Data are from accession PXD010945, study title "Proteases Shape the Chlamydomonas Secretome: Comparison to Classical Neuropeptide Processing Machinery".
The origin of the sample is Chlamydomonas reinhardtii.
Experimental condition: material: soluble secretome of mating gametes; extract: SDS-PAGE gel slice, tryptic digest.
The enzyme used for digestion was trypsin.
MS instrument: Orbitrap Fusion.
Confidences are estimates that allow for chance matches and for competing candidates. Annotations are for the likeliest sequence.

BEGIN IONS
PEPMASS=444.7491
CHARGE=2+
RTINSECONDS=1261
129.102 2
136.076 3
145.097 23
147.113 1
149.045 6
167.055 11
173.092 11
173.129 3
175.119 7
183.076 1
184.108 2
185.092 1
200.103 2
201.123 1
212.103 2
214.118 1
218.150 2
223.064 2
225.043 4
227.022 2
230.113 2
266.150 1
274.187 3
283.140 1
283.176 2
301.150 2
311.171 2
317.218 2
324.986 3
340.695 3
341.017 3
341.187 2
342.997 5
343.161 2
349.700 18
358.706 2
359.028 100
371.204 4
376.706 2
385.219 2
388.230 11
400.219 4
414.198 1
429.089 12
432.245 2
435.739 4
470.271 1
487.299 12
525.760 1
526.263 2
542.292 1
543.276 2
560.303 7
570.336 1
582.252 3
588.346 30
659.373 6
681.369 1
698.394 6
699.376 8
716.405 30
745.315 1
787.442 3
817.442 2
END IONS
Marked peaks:
- 145.097: a2+
- 173.092: b2+
- 173.129: internal-TV-CO
- 175.119: y1+
- 200.103: internal-AQ
- 201.123: internal-TV
- 214.118: internal-VN
- 274.187: y2+
- 283.140: b3-H2O+
- 301.150: b3+
- 349.700: y6-H2O++
- 358.706: y6++
- 371.204: y3-NH3+
- 385.219: y7-H2O++
- 388.230: y3+
- 400.219: internal-AQTV
- 435.739: p-H2O++
- 470.271: y4-NH3+
- 487.299: y4+
- 570.336: y5-H2O+
- 588.346: y5+
- 698.394: y6-H2O+
- 699.376: y6-NH3+
- 716.405: y6+
- 787.442: y7+
Possible identities:
1) TAQTVNVR, secure
Calculated mass: 887.4825 Da; Bonds covered: 7 of 7; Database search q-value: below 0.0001; Protein: threonine--tRNA ligase (CHLRE_06g273300v5, A0A2K3DNH7); Precursor neutral mass: 887.484 Da; Stretches of unproven order: none
Probable co-eluting peptide: AGTVQDVAK (2+, m/z 444.74): y1+ 147.113, y2+ 218.150, b3+ 230.113, y3+ 317.218, y4+ 432.245, y5+ 560.303, y6+ 659.373, y8+ 817.442